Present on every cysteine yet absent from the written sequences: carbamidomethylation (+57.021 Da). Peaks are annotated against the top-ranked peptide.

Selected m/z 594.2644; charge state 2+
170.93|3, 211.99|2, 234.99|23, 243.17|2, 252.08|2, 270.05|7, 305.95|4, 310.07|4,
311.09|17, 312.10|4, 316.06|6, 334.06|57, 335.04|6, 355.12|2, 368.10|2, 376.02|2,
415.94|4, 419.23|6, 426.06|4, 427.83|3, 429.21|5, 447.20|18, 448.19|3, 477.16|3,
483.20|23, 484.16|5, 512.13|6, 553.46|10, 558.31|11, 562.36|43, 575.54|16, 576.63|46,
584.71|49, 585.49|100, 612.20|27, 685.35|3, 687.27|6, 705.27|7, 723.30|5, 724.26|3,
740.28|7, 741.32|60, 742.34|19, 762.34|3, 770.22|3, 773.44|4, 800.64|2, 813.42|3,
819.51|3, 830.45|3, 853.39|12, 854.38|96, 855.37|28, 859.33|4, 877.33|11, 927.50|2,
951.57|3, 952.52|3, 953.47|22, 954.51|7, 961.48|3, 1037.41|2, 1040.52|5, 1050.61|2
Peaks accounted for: y2 +CK(+4) at 311.09, y3 +D at 426.06, y4 +G at 483.20, y5 +E at 612.20, y6 +E at 741.32, y7 +I at 854.38, y8 +V at 953.47, y8 2+ at 477.16, y9 +S at 1040.52, b2 +M(ox)S at 234.99, b3 +V at 334.06, b4 +I at 447.20, b6 +EE at 705.27, b7 +G at 762.34, b8 +D at 877.33, b9 +C at 1037.41, y6-H2O at 723.30, b3-H2O at 316.06, b4-H2O at 429.21, b5-H2O at 558.31, b6-H2O at 687.27, b8-H2O at 859.33, a4 at 419.23, precursor-H2O 2+ at 585.49, b4 M+1 at 448.19, y4 M+1 at 484.16, y6 M+1 at 742.34, y7 M+1 at 855.37, y8 M+1 at 954.51
Possible identities:
1. M(ox)SVIEEGDCK(+4) (0.99)
Mods: oxidation on M1 and a SILAC label on K10; Elemental formula: C46H74[2H]4N12O20S2; Precursor error: -0.5 ppm; Matched intensity: 68%; Bonds covered: 9 of 9; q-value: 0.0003; Source protein: Glycogen phosphorylase, brain form (PYGB, P11216); Organism: Homo sapiens; Precursor neutral mass: 1186.514 Da

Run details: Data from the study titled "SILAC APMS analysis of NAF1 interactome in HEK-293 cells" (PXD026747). Biological source: Homo sapiens. The enzyme used for digestion was trypsin. The measurements were made on LTQ Orbitrap Elite. The fragment scans are low resolution (about ±0.5 m/z).